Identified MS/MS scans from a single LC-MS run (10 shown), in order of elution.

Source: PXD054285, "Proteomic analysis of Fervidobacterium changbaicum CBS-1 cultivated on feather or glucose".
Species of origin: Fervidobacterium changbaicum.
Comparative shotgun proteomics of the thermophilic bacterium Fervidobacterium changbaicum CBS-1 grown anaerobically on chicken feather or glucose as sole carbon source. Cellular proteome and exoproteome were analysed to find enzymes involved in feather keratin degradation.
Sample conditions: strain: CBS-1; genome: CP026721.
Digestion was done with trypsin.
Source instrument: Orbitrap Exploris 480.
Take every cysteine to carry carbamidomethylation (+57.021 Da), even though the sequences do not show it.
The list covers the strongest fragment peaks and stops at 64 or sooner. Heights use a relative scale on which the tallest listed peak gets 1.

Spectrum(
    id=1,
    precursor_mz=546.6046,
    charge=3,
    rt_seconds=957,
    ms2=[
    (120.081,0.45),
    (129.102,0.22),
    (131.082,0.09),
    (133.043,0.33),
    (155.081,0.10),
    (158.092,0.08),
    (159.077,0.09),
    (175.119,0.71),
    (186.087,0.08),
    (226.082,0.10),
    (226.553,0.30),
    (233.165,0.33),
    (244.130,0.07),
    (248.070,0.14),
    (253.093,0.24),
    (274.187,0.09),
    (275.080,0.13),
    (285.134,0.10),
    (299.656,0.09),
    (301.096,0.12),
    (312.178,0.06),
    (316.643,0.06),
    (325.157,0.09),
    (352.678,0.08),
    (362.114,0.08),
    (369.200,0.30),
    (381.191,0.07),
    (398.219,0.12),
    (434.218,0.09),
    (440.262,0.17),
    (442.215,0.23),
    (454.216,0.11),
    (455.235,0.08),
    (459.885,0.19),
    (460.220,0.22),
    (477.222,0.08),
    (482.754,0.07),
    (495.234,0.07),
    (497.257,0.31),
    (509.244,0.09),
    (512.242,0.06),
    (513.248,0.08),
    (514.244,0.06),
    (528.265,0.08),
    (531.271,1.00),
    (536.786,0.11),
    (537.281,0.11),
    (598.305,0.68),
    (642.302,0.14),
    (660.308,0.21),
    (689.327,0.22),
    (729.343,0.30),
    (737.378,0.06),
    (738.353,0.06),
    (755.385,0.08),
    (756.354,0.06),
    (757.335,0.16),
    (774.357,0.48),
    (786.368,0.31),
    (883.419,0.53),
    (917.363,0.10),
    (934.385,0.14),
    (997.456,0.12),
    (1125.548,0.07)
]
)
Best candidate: LFHDKNPGMTQGHR
Posterior probability: 0.99
Intensity explained: 56%
Bond coverage: 12 of 13
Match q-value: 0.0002
Fragment ions:
120.081,imm. F
155.081,internal PG
158.092,y1-17
175.119,y1
186.087,internal QG
233.165,a2
244.130,internal DK
253.093,internal HD
285.134,internal FH
299.656,y5^2+
312.178,y2
369.200,y3
381.191,internal HDK
398.219,b3
442.215,y8^2+
455.235,b8^2+
459.885,y12^3+
460.220,y12^3+ iso1
495.234,b4-18
497.257,y4
512.242,b9-17^2+
513.248,b4
598.305,y5
689.327,y12^2+
729.343,y6
737.378,b6-18
738.353,b6-17
755.385,b6
786.368,y7
883.419,y8
997.456,y9
1125.548,y10

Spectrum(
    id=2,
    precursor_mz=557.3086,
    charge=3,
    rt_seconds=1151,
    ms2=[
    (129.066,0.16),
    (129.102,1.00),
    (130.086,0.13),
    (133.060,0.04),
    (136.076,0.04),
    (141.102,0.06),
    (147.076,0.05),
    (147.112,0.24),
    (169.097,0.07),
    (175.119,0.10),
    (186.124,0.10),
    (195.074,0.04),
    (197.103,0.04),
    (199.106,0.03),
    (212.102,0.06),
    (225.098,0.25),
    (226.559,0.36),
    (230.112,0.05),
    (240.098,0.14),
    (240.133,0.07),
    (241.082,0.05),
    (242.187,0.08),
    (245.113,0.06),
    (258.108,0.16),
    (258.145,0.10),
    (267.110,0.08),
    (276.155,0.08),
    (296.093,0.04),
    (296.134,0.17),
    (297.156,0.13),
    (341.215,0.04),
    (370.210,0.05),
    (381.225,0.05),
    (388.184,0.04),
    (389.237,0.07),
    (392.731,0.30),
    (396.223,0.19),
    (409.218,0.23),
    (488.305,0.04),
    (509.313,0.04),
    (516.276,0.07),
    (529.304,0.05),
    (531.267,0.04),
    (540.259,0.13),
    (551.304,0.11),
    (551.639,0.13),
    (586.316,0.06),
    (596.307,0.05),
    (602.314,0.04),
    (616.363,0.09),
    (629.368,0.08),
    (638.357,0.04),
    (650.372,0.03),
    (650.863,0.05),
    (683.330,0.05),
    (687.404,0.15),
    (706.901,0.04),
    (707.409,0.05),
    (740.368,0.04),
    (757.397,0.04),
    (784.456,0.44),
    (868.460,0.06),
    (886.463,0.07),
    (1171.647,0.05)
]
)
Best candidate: EQLKDSGKPAQVIEK
Posterior probability: 0.99
Intensity explained: 61%
Bond coverage: 10 of 14
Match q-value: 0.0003
Fragment ions:
129.102,y1-18
130.086,y1-17
147.112,y1
230.112,a2
240.098,b2-18
241.082,b2-17
258.108,b2
258.145,y2-18
276.155,y2
297.156,internal PAQ
341.215,internal QVI
370.210,internal SGKP
388.184,internal KDSG
389.237,y3
392.731,y7^2+
396.223,internal PAQV
488.305,y4
551.304,p-18^3+
551.639,p-17^3+
586.316,y11^2+
596.307,b5-18
616.363,y5
650.372,y12^2+
683.330,b6-18
687.404,y6
706.901,y13^2+
707.409,y13^2+ iso1
740.368,b7-18
784.456,y7
868.460,b8-18
886.463,b8
1171.647,y11

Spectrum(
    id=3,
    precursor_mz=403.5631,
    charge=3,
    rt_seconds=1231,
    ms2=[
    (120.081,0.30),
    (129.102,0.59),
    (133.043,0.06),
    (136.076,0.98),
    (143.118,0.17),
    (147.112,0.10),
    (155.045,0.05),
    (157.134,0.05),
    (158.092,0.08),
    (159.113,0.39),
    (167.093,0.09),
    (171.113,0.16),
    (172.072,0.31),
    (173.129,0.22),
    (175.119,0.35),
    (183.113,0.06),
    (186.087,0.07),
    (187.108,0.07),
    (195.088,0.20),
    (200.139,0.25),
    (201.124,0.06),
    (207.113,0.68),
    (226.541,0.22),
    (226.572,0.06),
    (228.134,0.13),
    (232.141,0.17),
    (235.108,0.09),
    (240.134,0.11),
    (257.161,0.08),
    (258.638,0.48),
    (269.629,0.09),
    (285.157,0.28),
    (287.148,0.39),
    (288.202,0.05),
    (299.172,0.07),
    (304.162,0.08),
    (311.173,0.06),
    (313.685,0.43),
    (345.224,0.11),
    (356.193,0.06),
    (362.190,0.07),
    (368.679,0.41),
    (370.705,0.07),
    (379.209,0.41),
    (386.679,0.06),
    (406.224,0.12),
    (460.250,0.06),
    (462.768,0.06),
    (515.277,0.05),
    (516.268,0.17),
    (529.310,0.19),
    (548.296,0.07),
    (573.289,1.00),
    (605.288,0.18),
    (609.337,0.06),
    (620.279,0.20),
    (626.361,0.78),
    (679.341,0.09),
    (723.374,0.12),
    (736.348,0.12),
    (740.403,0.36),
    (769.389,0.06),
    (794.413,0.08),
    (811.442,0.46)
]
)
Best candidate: LGNIANPPKER
Posterior probability: 0.99
Intensity explained: 31%
Bond coverage: 9 of 10
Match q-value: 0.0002
Fragment ions:
143.118,a2
158.092,y1-17
171.113,b2
175.119,y1
257.161,a3
285.157,b3
299.172,internal NIA
304.162,y2
313.685,y5^2+
356.193,internal GNIA
362.190,y6-17^2+
370.705,y6^2+
406.224,y7^2+
462.768,y8^2+
529.310,y4
548.296,y10^2+
609.337,y5-17
626.361,y5
723.374,y6-17
740.403,y6
794.413,y7-17
811.442,y7

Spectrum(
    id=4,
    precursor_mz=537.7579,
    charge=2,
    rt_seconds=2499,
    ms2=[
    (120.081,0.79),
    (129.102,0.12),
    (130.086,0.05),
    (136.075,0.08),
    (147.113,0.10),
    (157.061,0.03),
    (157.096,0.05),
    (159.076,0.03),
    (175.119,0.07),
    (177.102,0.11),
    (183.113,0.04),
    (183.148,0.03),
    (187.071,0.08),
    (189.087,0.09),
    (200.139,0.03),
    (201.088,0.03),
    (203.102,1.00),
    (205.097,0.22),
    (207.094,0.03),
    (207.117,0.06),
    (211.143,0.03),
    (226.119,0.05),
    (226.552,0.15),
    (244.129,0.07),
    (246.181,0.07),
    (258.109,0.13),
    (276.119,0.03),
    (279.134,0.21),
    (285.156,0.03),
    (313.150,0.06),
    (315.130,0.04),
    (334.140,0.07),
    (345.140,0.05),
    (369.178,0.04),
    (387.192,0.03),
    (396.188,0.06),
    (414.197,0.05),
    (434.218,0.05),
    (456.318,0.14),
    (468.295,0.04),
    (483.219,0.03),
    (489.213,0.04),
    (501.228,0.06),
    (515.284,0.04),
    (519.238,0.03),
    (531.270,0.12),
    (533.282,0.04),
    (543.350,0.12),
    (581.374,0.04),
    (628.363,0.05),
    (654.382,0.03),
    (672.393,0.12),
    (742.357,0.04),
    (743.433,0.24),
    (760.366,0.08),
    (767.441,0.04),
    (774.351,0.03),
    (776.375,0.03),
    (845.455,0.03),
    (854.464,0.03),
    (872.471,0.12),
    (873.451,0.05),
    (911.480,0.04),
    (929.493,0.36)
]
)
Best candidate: CM(ox)ADLPVPR
Posterior probability: 0.90
Intensity explained: 3%
Bond coverage: 4 of 8
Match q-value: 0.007
Fragment ions:
175.119,y1
468.295,y4
581.374,y5
767.441,y7

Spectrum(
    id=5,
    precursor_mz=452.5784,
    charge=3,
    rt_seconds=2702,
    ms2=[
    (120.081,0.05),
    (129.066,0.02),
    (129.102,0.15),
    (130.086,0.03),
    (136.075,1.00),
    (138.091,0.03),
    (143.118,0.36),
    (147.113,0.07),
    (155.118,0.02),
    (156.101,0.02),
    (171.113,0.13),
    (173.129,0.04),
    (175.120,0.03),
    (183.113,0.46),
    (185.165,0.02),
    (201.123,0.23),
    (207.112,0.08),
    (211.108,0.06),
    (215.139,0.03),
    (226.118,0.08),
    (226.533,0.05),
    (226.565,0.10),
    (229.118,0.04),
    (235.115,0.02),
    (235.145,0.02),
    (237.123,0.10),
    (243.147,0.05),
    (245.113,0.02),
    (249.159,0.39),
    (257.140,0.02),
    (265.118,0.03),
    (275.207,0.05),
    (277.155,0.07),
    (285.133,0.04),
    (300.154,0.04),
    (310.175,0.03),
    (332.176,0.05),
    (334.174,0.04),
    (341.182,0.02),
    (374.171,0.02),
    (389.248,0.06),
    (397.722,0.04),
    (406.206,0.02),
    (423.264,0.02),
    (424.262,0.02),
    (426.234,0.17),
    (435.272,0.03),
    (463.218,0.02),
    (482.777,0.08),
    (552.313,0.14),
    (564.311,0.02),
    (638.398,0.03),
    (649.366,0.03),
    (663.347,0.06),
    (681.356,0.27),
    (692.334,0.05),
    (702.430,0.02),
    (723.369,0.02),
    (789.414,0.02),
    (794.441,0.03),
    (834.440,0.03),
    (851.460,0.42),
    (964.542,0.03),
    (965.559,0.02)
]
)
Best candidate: EVYIGIEYNKK
Posterior probability: 0.99
Intensity explained: 73%
Bond coverage: 9 of 10
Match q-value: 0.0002
Fragment ions:
129.102,y1-18
130.086,y1-17
136.075,imm. Y
143.118,internal IG-28
147.113,y1
171.113,internal IG
201.123,a2
211.108,b2-18
229.118,b2
243.147,internal NK
249.159,internal YI-28
275.207,y2
277.155,internal YI
300.154,internal GIE
332.176,y5-18^2+
334.174,internal YIG
341.182,y5^2+
374.171,b3-18
389.248,y3
397.722,y6^2+
406.206,internal YNK
426.234,y7^2+
463.218,internal GIEY
482.777,y8^2+
552.313,y4
564.311,y9^2+
663.347,y5-18
681.356,y5
794.441,y6
834.440,y7-17
851.460,y7
964.542,y8

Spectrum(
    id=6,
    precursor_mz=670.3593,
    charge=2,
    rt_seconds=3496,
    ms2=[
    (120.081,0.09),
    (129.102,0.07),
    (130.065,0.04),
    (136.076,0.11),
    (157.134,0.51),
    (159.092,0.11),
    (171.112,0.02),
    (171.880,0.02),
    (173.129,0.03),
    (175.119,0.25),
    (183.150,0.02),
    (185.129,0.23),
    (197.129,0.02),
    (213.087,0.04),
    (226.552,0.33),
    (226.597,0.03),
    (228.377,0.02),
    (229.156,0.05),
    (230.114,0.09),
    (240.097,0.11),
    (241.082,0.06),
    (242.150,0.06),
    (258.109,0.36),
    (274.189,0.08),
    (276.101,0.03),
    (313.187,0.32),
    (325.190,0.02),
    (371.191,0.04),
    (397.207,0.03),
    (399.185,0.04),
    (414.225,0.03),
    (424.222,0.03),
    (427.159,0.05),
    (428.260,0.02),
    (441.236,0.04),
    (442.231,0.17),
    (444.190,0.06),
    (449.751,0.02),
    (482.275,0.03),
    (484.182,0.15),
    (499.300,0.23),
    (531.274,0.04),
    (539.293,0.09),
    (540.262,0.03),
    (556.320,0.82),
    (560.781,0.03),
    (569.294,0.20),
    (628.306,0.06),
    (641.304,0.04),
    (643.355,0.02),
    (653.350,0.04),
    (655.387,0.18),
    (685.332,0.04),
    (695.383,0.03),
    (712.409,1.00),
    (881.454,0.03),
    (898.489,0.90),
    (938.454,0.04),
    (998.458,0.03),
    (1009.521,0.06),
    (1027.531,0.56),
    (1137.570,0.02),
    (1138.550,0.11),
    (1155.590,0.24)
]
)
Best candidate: AIQEWGVGPGAVR
Posterior probability: 0.99
Intensity explained: 81%
Bond coverage: 9 of 12
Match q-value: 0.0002
Fragment ions:
157.134,a2
159.092,imm. W
171.112,internal AV
175.119,y1
185.129,b2
230.114,internal QE-28
240.097,internal QE-18
242.150,internal IQ
258.109,internal QE
274.189,y2
313.187,b3
325.190,internal PGAV
371.191,internal IQE
424.222,b4-18
441.236,y9-17^2+
442.231,b4
444.190,internal QEW
449.751,y9^2+
482.275,y5-17
499.300,y5
539.293,y6-17
556.320,y6
569.294,y11-18^2+
628.306,b5
655.387,y7
685.332,b6
695.383,y8-17
712.409,y8
881.454,y9-17
898.489,y9
1009.521,y10-18
1027.531,y10
1137.570,y11-18
1155.590,y11

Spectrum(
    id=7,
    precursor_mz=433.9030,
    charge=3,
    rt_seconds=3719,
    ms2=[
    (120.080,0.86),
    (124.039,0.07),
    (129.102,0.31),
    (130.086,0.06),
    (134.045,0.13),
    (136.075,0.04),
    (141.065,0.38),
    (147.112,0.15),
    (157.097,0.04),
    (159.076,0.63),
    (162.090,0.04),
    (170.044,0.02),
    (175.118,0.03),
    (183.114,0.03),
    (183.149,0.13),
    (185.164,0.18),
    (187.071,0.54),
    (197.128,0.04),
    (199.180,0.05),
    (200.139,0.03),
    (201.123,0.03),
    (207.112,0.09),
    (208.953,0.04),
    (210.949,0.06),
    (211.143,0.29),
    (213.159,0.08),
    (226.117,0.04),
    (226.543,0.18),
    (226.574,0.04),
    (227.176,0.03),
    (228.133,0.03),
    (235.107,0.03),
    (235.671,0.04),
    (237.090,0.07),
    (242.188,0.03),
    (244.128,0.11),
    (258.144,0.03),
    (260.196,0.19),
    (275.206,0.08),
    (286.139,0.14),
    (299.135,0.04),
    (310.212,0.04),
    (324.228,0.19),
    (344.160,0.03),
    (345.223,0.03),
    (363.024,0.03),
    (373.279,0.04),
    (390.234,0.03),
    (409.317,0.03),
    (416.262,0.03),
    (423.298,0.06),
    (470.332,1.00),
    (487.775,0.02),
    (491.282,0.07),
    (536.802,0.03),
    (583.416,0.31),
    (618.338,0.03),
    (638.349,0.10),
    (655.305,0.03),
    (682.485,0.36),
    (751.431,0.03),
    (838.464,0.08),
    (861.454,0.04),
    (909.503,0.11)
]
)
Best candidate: FSGVASLFTDKK
Posterior probability: 0.99
Intensity explained: 27%
Bond coverage: 9 of 11
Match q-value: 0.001
Fragment ions:
120.080,imm. F
129.102,y1-18
130.086,y1-17
147.112,y1
207.112,a2
226.117,internal SGV-18
228.133,internal GVA
235.107,b2
244.128,internal SGV
258.144,internal VAS
275.206,y2
390.234,y3
491.282,y4
638.349,y5
751.431,y6
838.464,y7
909.503,y8

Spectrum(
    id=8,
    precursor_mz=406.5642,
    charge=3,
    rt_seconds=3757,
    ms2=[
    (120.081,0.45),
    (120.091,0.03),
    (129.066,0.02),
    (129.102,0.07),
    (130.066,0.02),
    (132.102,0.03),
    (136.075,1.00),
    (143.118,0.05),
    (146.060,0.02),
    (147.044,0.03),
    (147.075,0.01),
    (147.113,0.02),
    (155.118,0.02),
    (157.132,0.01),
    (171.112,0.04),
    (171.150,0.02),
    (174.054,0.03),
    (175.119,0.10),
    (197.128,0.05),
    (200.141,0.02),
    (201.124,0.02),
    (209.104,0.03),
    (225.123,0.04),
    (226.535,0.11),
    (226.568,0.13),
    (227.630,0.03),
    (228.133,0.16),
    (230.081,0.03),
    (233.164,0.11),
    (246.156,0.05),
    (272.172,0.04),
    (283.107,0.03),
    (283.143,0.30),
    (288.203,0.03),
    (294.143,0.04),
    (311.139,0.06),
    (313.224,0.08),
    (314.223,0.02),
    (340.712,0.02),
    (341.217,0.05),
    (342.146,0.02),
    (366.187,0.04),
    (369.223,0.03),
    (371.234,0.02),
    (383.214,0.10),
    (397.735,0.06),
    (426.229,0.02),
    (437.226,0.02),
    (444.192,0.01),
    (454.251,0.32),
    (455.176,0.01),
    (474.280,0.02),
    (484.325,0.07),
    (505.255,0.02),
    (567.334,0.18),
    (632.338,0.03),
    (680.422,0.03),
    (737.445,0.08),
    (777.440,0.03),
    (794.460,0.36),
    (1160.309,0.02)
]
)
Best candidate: YFIGGLIAHAR
Posterior probability: 0.99
Intensity explained: 73%
Bond coverage: 9 of 10
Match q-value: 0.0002
Fragment ions:
120.081,imm. F
136.075,imm. Y
143.118,internal IG-28
171.112,internal IG
175.119,y1
209.104,internal AH
227.630,y4^2+
228.133,internal IGG
246.156,y2
283.143,a2
311.139,b2
340.712,y6^2+
341.217,internal IGGL
366.187,y3-17
369.223,y7^2+
383.214,y3
397.735,y8^2+
437.226,y4-17
454.251,y4
567.334,y5
680.422,y6
737.445,y7
777.440,y8-17
794.460,y8

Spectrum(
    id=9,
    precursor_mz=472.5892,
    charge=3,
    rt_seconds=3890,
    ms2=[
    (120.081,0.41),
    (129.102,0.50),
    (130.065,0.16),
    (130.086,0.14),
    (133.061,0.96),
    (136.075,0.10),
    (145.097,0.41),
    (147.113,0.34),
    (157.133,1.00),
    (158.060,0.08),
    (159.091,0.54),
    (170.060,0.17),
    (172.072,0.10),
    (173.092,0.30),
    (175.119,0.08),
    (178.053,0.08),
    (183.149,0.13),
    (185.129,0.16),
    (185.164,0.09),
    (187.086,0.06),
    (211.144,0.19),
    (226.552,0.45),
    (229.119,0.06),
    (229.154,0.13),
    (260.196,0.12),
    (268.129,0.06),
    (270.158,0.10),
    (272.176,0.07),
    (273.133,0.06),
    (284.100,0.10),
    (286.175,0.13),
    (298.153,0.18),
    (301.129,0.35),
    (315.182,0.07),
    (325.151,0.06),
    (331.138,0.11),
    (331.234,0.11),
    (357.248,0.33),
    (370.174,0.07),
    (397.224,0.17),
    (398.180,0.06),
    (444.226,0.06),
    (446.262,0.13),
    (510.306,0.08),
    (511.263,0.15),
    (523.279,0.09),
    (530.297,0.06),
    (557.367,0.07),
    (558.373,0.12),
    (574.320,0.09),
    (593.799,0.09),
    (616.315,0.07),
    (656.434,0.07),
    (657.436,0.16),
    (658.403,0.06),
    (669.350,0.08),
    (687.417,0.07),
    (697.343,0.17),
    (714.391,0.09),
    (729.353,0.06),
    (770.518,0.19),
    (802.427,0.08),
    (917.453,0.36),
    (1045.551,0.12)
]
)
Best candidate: AIWKDDLQDALK
Posterior probability: 0.99
Intensity explained: 35%
Bond coverage: 10 of 11
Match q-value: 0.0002
Fragment ions:
129.102,y1-18
130.086,y1-17
147.113,y1
157.133,a2
159.091,imm. W
185.129,b2
260.196,y2
331.234,y3
446.262,y4
523.279,y9^2+
574.320,y5
616.315,y10^2+
729.353,b6
802.427,y7
917.453,y8
1045.551,y9
Probable second peptide in the scan: TALVSIPLK [z=2] - b2 173.092, b3 286.175, y3 357.248, y5 557.367, y6 656.434

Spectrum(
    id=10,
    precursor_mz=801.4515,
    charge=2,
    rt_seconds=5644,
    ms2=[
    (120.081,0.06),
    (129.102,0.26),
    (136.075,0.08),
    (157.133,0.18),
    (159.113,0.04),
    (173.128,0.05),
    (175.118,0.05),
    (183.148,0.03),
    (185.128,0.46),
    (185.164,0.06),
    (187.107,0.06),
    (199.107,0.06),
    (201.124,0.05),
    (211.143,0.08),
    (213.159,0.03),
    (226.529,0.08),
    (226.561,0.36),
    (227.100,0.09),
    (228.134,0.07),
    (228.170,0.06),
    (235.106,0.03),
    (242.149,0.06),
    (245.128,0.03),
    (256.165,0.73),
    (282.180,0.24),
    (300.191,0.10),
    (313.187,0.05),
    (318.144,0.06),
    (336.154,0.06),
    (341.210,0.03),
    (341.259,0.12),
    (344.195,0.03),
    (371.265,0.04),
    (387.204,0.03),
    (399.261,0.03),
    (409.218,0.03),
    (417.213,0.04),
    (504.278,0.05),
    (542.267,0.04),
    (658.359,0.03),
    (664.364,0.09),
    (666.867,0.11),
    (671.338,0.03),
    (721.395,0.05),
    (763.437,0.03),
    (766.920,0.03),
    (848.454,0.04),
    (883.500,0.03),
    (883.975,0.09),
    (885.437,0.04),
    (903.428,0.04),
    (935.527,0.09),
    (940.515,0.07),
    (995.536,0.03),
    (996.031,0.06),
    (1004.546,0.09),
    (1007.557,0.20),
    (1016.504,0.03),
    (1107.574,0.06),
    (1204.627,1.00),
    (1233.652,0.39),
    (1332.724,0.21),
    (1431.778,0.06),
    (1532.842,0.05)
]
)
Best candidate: IAAIPEPFVTMTLAK
Posterior probability: 0.90
Intensity explained: 42%
Bond coverage: 6 of 14
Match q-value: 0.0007
Fragment ions:
120.081,imm. F
129.102,y1-18
157.133,a2
185.128,b2
201.124,y2-17
228.170,a3
256.165,b3
282.180,internal AIP
344.195,internal PFV
417.213,internal MTLA
504.278,y9^2+
664.364,y6
671.338,internal PEPFVT
763.437,y7
1007.557,y9
1233.652,y11